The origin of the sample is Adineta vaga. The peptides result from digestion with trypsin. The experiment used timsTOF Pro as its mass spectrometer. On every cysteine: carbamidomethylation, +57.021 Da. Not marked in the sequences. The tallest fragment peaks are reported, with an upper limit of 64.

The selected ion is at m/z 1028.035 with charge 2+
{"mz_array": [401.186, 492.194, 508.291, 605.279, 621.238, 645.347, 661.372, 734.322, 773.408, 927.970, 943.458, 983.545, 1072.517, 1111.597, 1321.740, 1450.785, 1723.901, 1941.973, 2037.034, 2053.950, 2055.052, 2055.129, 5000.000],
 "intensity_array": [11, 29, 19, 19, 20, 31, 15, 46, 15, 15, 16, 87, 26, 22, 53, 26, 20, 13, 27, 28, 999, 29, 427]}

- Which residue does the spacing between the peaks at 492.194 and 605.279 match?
  gap=113.085; residue=leucine or isoleucine (L/I); residue mass=113.084

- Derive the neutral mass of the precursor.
  2054.055 Da, where the mass equals 2 times (m/z − 1.00728).

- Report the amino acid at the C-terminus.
  R, arginine.

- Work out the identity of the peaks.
  508.291: y4 | 645.347: y5 | 773.408: y6 | 983.545: y8 | 1111.597: y9 | 1321.740: y11 | 661.372: y11++ | 1450.785: y12 | 1723.901: y14 | 927.970: y15++ | 1941.973: y16 | 492.194: b4 | 605.279: b5 | 734.322: b6 | 1072.517: b9 | 2055.052: parent

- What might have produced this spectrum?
  ISMCIEPLQPLQHGLYR [0.99]

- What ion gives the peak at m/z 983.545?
  The peak at m/z 983.545 is y8: the last 8 residues (PLQHGLYR), charge 1+.

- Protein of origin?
  Eukaryotic peptide chain release factor subunit 1 (XAT740_LOCUS49852, A0A816C7U1, Adineta ricciae), residues 113 to 129.